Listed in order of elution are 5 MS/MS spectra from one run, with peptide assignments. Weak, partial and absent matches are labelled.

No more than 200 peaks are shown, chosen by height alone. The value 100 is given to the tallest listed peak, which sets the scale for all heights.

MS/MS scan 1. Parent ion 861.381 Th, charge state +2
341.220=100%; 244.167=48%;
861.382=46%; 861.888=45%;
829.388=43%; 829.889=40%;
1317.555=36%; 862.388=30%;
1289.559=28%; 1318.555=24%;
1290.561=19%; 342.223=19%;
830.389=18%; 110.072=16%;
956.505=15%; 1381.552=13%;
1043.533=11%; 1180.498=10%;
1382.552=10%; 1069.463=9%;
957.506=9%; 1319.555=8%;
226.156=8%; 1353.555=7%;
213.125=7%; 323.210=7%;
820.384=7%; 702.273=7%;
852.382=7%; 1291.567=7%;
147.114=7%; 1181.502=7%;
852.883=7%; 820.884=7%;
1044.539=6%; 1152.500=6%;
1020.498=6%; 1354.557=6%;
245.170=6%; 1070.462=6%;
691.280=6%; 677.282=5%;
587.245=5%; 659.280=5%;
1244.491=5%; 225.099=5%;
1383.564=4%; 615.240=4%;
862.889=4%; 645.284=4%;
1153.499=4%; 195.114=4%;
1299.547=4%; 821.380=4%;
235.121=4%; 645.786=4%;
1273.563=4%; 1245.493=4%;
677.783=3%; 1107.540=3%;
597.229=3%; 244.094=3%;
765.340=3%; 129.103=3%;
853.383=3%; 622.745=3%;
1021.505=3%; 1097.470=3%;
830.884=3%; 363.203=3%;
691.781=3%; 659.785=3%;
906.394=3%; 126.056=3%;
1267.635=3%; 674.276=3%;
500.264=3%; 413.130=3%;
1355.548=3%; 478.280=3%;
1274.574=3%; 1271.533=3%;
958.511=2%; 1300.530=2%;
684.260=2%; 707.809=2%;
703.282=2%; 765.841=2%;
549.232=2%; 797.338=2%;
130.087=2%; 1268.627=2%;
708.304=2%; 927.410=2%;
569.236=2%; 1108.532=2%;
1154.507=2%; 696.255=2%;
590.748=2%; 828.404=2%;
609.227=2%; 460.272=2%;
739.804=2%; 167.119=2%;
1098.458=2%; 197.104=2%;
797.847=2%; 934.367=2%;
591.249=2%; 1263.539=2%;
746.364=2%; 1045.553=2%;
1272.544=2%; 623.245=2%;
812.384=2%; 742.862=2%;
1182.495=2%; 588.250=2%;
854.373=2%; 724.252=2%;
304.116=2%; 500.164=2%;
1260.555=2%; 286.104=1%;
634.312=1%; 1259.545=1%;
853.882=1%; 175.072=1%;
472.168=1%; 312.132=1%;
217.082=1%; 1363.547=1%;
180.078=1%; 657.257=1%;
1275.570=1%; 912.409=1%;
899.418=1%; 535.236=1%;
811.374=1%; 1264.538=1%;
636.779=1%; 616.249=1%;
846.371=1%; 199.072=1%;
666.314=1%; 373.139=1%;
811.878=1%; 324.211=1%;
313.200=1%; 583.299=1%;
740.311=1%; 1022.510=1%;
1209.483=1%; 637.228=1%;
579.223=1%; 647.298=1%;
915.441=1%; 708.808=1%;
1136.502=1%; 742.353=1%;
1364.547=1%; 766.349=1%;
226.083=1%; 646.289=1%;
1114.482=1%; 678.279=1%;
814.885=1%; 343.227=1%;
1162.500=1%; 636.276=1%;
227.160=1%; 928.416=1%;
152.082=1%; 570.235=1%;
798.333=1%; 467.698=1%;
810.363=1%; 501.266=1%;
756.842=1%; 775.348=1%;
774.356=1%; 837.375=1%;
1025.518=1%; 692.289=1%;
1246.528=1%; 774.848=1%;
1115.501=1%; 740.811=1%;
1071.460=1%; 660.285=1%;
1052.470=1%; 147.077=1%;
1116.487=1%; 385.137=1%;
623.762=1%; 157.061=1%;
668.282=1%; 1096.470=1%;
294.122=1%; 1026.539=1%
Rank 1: not identified

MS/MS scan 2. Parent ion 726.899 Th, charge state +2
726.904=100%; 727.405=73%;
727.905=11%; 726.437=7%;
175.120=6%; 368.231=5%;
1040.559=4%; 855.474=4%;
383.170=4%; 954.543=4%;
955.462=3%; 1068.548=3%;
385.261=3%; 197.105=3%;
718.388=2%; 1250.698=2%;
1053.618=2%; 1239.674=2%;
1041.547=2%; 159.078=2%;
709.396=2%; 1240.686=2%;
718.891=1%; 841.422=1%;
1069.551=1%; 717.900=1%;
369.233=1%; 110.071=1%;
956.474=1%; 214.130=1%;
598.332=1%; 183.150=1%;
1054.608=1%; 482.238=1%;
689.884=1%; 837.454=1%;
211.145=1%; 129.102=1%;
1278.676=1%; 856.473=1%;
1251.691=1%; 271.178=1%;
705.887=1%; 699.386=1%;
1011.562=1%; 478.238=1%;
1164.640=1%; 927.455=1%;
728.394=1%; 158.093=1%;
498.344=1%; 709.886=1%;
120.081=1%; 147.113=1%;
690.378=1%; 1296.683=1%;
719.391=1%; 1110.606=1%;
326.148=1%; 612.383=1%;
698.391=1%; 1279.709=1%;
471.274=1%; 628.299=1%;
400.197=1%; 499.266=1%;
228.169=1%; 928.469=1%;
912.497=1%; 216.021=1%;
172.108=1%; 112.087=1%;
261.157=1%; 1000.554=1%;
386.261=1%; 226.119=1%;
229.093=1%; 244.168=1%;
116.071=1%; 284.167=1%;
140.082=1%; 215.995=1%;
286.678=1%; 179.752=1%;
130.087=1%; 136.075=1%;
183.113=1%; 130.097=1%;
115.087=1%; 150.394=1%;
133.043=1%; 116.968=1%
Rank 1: GRE[+57.0215]VVENNLPLR, 90%
Mods: carbamidomethylation on E3
Source protein: B-cell lymphoma 6 protein (BCL6, P41182)
Labelled peaks: 112.087: R-17 immonium, 158.093: y1-17, 175.120: y1, 183.150: internal LP-28, 197.105: b2-17, 211.145: internal LP, 214.130: b2, 229.093: internal NN, 271.178: y2-17, 368.231: y3-17, 369.233: y3-17 13C, 383.170: b3-17, 385.261: y3, 386.261: y3 13C, 400.197: b3, 478.238: b8(2+), 482.238: b4-17, 498.344: y4, 499.266: b4, 598.332: b5, 612.383: y5, 689.884: y11-17(2+), 698.391: y11(2+), 709.396: y6-17, 717.900: parent-18(2+), 718.388: parent-17(2+), 718.891: parent-17(2+) 13C, 719.391: parent-17(2+) 13C2, 726.904: parent(2+), 727.405: parent(2+) 13C, 727.905: parent(2+) 13C2, 837.454: y7-18, 841.422: b7, 855.474: y7, 856.473: y7 13C, 954.543: y8, 955.462: b8, 1040.559: a9, 1053.618: y9, 1068.548: b9, 1069.551: b9 13C, 1239.674: y10, 1240.686: y10 13C, 1250.698: a11, 1251.691: a11 13C, 1278.676: b11

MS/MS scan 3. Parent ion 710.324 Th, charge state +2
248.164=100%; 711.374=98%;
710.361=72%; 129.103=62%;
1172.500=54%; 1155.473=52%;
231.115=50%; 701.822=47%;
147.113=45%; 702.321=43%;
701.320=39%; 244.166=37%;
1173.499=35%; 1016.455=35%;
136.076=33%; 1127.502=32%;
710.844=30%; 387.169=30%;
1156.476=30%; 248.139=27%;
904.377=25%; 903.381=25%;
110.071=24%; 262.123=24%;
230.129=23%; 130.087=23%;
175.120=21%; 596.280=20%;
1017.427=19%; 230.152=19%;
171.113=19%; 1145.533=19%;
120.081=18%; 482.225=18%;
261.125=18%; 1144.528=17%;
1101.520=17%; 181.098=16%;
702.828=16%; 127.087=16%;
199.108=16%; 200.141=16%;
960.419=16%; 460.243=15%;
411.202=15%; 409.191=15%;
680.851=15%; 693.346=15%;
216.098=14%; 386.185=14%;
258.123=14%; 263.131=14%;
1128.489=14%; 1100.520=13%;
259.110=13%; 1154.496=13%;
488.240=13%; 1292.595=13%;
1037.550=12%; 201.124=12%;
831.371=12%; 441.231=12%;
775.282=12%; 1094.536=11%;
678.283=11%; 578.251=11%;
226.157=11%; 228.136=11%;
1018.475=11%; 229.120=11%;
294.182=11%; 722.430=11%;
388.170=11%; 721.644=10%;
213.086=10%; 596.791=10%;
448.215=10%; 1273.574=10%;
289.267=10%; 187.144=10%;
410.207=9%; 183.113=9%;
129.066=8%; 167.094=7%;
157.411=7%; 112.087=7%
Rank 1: QFQLYEEPDTK and a sodium ion in place of a proton (+21.982 Da), position not fixed by the fragments, 90%
Source protein: A-kinase anchor protein 8 (AKAP8, O43823)
Labelled peaks: 120.081: F immonium, 129.103: y1-18, 130.087: y1-17, 136.076: Y immonium, 147.113: y1, 230.152: y2-18, 248.139: a2, 248.164: y2, 258.123: b2-18, 259.110: b2-17, 386.185: b3-18, 387.169: b3-17, 388.170: b3-17 13C, 460.243: y4, 701.320: parent-18(2+), 701.822: parent-17(2+), 702.321: parent-17(2+) 13C, 702.828: parent-17(2+) 13C2, 831.371: b6, 903.381: y7, 904.377: y7 13C, 960.419: b7, 1016.455: y8, 1127.502: y9-17, 1144.528: y9, 1145.533: y9 13C, 1154.496: b9-18, 1155.473: b9-17, 1156.476: b9-17 13C, 1172.500: b9, 1173.499: b9 13C, 1273.574: y10-18

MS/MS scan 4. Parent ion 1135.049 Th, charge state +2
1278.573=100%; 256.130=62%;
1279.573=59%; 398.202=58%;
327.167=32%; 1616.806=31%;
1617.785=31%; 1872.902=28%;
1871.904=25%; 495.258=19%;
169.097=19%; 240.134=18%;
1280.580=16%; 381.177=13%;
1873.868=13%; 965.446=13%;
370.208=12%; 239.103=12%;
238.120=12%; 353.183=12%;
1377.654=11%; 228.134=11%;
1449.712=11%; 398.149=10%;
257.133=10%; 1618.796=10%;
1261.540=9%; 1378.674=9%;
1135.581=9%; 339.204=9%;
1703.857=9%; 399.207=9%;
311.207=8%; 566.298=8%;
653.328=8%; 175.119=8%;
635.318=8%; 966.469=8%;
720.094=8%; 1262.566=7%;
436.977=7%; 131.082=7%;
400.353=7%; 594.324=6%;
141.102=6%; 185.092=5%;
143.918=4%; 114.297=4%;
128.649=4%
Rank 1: [+57.0215]-TPAAPASPAAVPSEGSGGSTTGWR, 40%
Labelled peaks: 131.082: a1, 141.102: internal PA-28, 169.097: internal PA, 175.119: y1, 185.092: internal SP, 228.134: a2, 238.120: b2-18, 240.134: internal PAA, 256.130: b2, 257.133: b2 13C, 327.167: b3, 339.204: internal PAAV, 353.183: internal PASP, 370.208: a4, 398.202: b4, 399.207: b4 13C, 495.258: b5, 566.298: b6, 635.318: b7-18, 653.328: b7, 965.446: y10, 1261.540: y13-17, 1278.573: y13, 1279.573: y13 13C, 1280.580: y13 13C2, 1377.654: y14, 1871.904: y20, 1872.902: y20 13C

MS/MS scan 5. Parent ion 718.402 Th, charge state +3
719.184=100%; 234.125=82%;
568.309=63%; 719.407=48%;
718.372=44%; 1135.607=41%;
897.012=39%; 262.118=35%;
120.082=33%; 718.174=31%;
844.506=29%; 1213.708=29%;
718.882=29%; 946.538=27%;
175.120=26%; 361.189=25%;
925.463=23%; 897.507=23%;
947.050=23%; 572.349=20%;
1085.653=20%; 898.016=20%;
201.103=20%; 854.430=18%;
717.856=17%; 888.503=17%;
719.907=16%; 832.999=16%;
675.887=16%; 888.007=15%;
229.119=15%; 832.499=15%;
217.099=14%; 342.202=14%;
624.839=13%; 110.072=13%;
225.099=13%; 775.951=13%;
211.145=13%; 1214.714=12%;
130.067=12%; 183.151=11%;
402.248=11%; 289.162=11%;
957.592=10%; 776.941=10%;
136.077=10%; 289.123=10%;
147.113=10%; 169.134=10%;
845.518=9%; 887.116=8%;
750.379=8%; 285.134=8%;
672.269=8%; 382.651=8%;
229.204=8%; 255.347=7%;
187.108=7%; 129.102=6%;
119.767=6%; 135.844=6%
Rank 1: NFVELISHQQLSK[+57.0215]GLINR, 75%
Labelled peaks: 110.072: H immonium, 120.082: F immonium, 175.120: y1, 225.099: internal SH, 229.119: internal VE, 234.125: a2, 262.118: b2, 289.162: y2, 342.202: internal VEL, 361.189: b3, 402.248: y3, 572.349: y5, 675.887: y11(2+), 775.951: y13(2+), 832.499: y14(2+), 832.999: y14(2+) 13C, 844.506: y7, 888.007: y15-18(2+), 888.503: y15-18(2+) 13C, 897.012: y15(2+), 897.507: y15(2+) 13C, 898.016: y15(2+) 13C2, 946.538: y16(2+), 957.592: y8, 1085.653: y9, 1213.708: y10, 1214.714: y10 13C

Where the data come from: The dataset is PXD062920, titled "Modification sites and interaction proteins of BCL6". The sample derives from Homo sapiens. Sample details: material: BCL6 immunocomplex gel band; extract: BCL6 immunoprecipitation, in-gel trypsin digest; treatment: bait: BCL6. Protein digestion was performed with trypsin. Peptides were fragmented with HCD and the spectra were recorded on Orbitrap Fusion Lumos.